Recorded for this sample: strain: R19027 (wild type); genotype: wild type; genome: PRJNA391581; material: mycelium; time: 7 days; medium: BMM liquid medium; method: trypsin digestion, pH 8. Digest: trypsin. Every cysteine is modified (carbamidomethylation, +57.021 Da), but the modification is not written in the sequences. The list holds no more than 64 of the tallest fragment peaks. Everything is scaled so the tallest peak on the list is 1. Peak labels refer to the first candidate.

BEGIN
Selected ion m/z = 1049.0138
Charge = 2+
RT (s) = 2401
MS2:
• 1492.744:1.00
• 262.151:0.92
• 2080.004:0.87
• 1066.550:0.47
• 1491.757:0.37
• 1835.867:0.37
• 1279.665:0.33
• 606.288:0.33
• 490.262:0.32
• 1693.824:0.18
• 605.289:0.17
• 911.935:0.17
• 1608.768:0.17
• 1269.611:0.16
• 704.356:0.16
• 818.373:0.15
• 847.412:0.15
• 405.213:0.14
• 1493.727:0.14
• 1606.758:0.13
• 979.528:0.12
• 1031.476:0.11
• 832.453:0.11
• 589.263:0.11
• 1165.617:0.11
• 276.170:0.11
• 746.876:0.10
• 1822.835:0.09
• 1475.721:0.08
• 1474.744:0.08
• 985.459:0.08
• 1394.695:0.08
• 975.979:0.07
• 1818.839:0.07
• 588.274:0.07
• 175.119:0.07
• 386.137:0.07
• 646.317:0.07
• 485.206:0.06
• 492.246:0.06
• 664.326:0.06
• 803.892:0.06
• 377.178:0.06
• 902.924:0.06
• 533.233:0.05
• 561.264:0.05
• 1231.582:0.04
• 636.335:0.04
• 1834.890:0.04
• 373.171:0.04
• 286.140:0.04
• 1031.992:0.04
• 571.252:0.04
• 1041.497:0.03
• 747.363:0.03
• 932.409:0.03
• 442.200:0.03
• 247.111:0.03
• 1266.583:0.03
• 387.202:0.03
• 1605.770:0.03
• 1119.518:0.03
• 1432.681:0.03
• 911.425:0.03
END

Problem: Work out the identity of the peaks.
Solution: 175.119 = y1 +R | 262.151 = y2 +S | 377.178 = y3 +D | 490.262 = y4 +L | 605.289 = y5 +D | 704.356 = y6 +V | 832.453 = y7 +K | 979.528 = y8 +F | 1066.550 = y9 +S | 1165.617 = y10 +V | 1279.665 = y11 +N | 1394.695 = y12 +D | 1491.757 = y13 +P | 1605.770 = y14 +N | 911.425 = y16^2+ +ES | 276.170 = b2 +FK | 405.213 = b3 +E | 492.246 = b4 +S | 606.288 = b5 +N | 818.373 = b7 +PD | 932.409 = b8 +N | 1031.476 = b9 +V | 1492.744 = b13 | 746.876 = b13^2+ | 1835.867 = b16 +DLD | 902.924 = y16-NH3^2+ | 387.202 = b3-H2O | 588.274 = b5-H2O | 589.263 = b5-NH3 | 1474.744 = b13-H2O | 1475.721 = b13-NH3 | 1818.839 = b16-NH3

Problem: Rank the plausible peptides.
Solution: FKESNPDNVSFKVDLDSR (confident)

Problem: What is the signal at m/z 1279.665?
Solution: Identity of m/z 1279.665: y11 - the last 11 residues (NVSFKVDLDSR), charge 1+.

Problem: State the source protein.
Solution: HMA domain-containing protein (SMACR_08246, A0A8S8ZQ87), residues 30 to 47.

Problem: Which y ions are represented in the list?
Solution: y1, y2, y3, y4, y5, y6, y7, y8, y9, y10, y11, y12, y13, y14 and y16.